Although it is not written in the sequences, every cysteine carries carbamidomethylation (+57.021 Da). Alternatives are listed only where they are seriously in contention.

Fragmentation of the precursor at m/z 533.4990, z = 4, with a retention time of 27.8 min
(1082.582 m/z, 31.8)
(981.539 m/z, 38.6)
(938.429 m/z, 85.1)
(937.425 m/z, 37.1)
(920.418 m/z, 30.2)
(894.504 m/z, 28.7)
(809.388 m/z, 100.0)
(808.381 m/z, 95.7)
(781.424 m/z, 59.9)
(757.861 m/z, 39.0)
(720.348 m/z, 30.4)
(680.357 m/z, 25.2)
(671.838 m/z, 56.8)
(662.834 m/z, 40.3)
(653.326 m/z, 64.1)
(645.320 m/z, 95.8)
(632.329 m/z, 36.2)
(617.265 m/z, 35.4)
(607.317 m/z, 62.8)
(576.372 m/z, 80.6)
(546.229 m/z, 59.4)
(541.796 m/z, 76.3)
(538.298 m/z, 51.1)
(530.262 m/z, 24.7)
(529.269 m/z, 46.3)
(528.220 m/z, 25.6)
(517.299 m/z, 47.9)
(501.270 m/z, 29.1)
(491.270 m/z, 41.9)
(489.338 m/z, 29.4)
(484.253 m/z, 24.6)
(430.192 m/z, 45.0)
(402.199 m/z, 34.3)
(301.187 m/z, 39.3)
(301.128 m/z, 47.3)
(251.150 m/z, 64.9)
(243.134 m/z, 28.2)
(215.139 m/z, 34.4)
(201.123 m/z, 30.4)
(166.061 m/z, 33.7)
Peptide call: YHSSAAGDEMTSLKDYVTR 99%
Chemical formula: C90H139N25O33S | Precursor mass error: -0.9 ppm | Matched intensity: 43% | Cleavages seen: 11 of 18 | Observed mass: 2129.967 Da | Order taken from the database: Y1-H2, S3-A5, G7-D8, Y16-R19
Interpreted peaks:
m/z 201.123: int SL
m/z 301.128: b2
m/z 491.270: y8++
m/z 528.220: b5-H2O
m/z 538.298: y4
m/z 541.796: y9++
m/z 546.229: b5
m/z 607.317: y10++
m/z 617.265: b6
m/z 653.326: y5
m/z 662.834: y11-H2O++
m/z 671.838: y11++
m/z 720.348: y12-H2O++
m/z 757.861: y13++
m/z 781.424: y6
m/z 894.504: y7
m/z 981.539: y8
m/z 1082.582: y9

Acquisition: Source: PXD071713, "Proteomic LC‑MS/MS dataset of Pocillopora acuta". Derived from Pocillopora acuta. Sample details: material: whole larvae (pool of 10); time: stage 4 settler. Proteins were subjected to digestion with trypsin. Fragment spectra were generated by HCD and measured on Q Exactive HF.